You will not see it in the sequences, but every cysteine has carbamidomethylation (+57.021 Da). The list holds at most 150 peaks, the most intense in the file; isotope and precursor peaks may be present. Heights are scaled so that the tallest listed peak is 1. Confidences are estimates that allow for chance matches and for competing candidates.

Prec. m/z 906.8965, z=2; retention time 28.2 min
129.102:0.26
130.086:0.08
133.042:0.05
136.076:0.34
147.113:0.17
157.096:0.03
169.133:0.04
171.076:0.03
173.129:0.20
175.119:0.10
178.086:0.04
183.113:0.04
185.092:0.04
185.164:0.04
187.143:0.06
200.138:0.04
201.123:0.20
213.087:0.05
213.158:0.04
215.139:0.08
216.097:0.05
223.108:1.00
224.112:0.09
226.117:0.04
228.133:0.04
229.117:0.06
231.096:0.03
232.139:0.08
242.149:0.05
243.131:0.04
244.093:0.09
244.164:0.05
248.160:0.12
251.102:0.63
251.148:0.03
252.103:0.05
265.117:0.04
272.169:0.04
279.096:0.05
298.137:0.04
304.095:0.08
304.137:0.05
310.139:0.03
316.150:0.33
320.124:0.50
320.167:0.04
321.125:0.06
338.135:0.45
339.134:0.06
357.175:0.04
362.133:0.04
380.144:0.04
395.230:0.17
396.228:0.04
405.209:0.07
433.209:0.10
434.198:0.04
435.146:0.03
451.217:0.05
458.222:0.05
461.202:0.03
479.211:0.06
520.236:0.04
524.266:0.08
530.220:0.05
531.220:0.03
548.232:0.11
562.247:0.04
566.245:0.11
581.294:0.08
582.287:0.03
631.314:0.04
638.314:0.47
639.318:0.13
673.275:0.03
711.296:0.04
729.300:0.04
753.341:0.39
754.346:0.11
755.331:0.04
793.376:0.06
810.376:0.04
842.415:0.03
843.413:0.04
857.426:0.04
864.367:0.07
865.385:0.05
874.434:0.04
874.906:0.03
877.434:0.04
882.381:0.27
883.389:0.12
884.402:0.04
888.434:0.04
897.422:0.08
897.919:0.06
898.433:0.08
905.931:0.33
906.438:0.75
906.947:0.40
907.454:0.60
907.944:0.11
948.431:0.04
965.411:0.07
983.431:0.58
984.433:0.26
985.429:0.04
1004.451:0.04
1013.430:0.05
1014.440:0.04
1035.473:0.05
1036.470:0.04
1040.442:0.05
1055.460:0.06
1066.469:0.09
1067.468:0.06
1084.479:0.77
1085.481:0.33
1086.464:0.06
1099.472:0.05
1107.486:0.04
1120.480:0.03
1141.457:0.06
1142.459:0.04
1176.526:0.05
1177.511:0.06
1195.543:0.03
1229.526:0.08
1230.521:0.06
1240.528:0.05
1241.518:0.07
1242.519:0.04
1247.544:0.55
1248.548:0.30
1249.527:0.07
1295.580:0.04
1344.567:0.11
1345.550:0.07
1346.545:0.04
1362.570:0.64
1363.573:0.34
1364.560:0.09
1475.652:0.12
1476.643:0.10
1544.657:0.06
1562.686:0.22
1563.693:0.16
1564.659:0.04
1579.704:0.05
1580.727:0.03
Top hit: SYSLDYTTEDGGEFTK (high, 99%)
Modified residues: none
Elemental formula: C79H113N17O32
Calculated mass: 1811.7738 Da
Share of listed intensity explained: 67%
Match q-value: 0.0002
Neutral mass: 1811.778 Da
Order taken from the database: S1-Y2
Peak identities: 129.102 -> y1-H2O+, 130.086 -> y1-NH3+, 136.076 -> imm(Y), 147.113 -> y1+, 173.129 -> int(SL-CO), 183.113 -> int(SL-H2O), 201.123 -> int(SL), 213.087 -> int(TE-H2O), 223.108 -> a2+, 224.112 -> a2+ isotope, 229.117 -> int(LD), 231.096 -> int(TE), 244.093 -> int(GGE), 248.160 -> y2+, 251.102 -> b2+, 252.103 -> b2+ isotope, 265.117 -> int(YT), 279.096 -> int(DY), 298.137 -> int(SLD-H2O), 310.139 -> a3+, 316.150 -> int(SLD), 320.124 -> b3-H2O+, 321.125 -> b3-H2O+ isotope, 338.135 -> b3+, 362.133 -> int(DYT-H2O), 380.144 -> int(DYT), 395.230 -> y3+, 433.209 -> b4-H2O+, 451.217 -> b4+, 479.211 -> int(YSLD), 524.266 -> y4+, 548.232 -> b5-H2O+, 566.245 -> b5+, 581.294 -> y5+, 638.314 -> y6+, 639.318 -> y6+ isotope, 673.275 -> y12-NH3++, 711.296 -> b6-H2O+, 753.341 -> y7+, 754.346 -> y7+ isotope, 864.367 -> y8-H2O+, 882.381 -> y8+, 883.389 -> y8+ isotope, 983.431 -> y9+, 984.433 -> y9+ isotope, 985.429 -> y9+ 2nd isotope, 1066.469 -> y10-H2O+, 1067.468 -> y10-H2O+ isotope, 1084.479 -> y10+, 1085.481 -> y10+ isotope, 1229.526 -> y11-H2O+, 1230.521 -> y11-H2O+ isotope, 1247.544 -> y11+, 1248.548 -> y11+ isotope, 1344.567 -> y12-H2O+, 1345.550 -> y12-NH3+, 1346.545 -> y12-NH3+ isotope, 1362.570 -> y12+, 1363.573 -> y12+ isotope, 1475.652 -> y13+, 1476.643 -> y13+ isotope, 1562.686 -> y14+, 1563.693 -> y14+ isotope

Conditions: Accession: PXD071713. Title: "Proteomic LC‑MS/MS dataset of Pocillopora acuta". Sample species: Pocillopora acuta. The study asks which coral proteins change at the onset of metamorphosis, from swimming planula to the metamorphosis-committed settler (stage 4). Pools of larvae from distinct brooding Pocillopora acuta parent colonies were sampled at both stages to consider maternal carry-over effects. Cleaved with trypsin. MS2 spectra: HCD, acquired on Q Exactive HF.